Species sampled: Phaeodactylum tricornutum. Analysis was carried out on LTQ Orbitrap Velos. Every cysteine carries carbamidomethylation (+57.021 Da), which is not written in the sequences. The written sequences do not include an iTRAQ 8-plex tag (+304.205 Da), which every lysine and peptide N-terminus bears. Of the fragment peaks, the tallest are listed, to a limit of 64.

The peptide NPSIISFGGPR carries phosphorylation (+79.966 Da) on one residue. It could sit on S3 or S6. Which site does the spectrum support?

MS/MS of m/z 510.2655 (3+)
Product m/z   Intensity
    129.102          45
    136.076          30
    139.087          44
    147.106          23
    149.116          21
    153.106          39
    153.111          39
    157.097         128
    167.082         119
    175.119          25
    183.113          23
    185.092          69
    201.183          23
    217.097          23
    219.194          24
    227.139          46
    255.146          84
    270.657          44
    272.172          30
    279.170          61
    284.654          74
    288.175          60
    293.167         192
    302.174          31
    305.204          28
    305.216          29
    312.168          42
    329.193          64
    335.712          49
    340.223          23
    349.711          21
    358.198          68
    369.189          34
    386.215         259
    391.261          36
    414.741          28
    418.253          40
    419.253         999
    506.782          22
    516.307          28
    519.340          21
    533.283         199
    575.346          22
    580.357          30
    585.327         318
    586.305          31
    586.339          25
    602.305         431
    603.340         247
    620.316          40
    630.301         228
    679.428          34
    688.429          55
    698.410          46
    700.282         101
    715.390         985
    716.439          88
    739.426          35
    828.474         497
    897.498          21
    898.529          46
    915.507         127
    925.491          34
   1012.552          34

Modification at S6 explains b_3 at 603.340 and y_6 at 700.282; modification at S3 does not. The modified residue is S6: NPSIIS[+79.9663]FGGPR.

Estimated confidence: 0.99
Ion assignments: 157.10 [PS-CO internal], 167.08 [PS-H2O internal], 175.12 [y_1], 185.09 [PS internal], 255.15 [y_2-NH3], 272.17 [y_2], 305.22 [tag ion], 312.17 [y_3-NH3], 329.19 [y_3], 358.20 [y_7-H3PO4²⁺], 369.19 [y_4-NH3], 386.22 [y_4], 391.26 [a_1], 414.74 [y_8-H3PO4²⁺], 419.25 [b_1], 506.78 [y_10-H3PO4²⁺], 516.31 [b_2], 533.28 [y_5], 575.35 [a_3], 585.33 [b_3-H2O], 586.34 [b_3-H2O iso1], 602.31 [y_6-H3PO4], 603.34 [b_3], 698.41 [b_4-H2O], 700.28 [y_6], 715.39 [y_7-H3PO4], 828.47 [y_8-H3PO4], 898.53 [b_6-H3PO4], 915.51 [y_9-H3PO4], 1012.55 [y_10-H3PO4]